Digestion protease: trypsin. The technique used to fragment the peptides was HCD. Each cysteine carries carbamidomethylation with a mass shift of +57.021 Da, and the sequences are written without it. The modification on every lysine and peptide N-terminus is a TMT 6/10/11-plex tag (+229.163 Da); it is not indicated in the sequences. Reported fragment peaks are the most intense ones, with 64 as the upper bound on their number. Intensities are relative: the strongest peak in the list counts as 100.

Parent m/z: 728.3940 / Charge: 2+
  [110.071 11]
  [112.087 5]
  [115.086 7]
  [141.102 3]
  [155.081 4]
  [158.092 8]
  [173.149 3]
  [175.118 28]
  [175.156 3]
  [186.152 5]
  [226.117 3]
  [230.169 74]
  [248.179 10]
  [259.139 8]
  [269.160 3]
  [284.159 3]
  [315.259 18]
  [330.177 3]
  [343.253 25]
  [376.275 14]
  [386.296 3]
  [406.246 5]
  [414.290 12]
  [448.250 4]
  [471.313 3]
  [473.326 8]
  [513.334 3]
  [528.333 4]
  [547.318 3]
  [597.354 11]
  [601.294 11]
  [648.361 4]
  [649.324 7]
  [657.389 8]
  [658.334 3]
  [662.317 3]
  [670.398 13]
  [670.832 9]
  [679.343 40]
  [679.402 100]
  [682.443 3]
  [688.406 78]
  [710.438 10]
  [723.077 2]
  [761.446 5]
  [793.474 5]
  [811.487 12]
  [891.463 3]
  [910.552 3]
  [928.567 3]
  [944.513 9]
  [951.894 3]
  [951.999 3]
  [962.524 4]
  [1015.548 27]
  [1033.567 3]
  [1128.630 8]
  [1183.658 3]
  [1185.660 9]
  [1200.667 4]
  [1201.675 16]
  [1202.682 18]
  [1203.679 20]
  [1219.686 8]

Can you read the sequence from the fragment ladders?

Precursor record: m/z 728.3940 | charge 2+ | neutral mass 1454.773 Da.

Start at 19.018 (water plus a proton) and follow the y series from the C-terminus:
y1 175.118: +156.100 = R
y? 448.250: +273.132 = tentatively C(+57.02) + L/I, order unknown
y? 547.318: +99.068 = V
y? 648.361: +101.043 = T
y? 761.446: +113.085 = L/I
Taking the last y ion from MH+ leaves 694.33 = a gap of unknown composition

In the b series, reading runs from the N-terminus and begins at a proton (1.007):
b1 343.253: +342.246 = L/I with the terminal +229.16
b2 414.290: +71.037 = A
b3 471.313: +57.023 = G
b4 528.333: +57.020 = G

From b 528.333, y 761.446 and the neutral mass: 167.01 = S(+79.97)

That gives LAGGS[Phospho]LTV[273.132]R; these steps do not settle the rest. I and L are not distinguished.

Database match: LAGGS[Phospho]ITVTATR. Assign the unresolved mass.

The gap of 273.132 is TAT, calculated 273.132.
Whole peptide: calculated 1454.770 Da, measured 1454.773.

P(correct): 99%
Annotation: 112.087 R-NH3 immonium, 158.092 y1-NH3, 175.118 y1, 230.169 whole tag, 259.139 y2-NH3, 315.259 a1, 330.177 y3-NH3, 343.253 b1, 386.296 a2, 414.290 b2, 448.250 y4, 471.313 b3, 528.333 b4, 547.318 y5, 597.354 b5-H3PO4, 648.361 y6, 679.402 precursor-H3PO4(2+), 710.438 b6-H3PO4, 761.446 y7, 811.487 b7-H3PO4, 910.552 b8-H3PO4, 944.513 y10-H3PO4, 1015.548 y11-H3PO4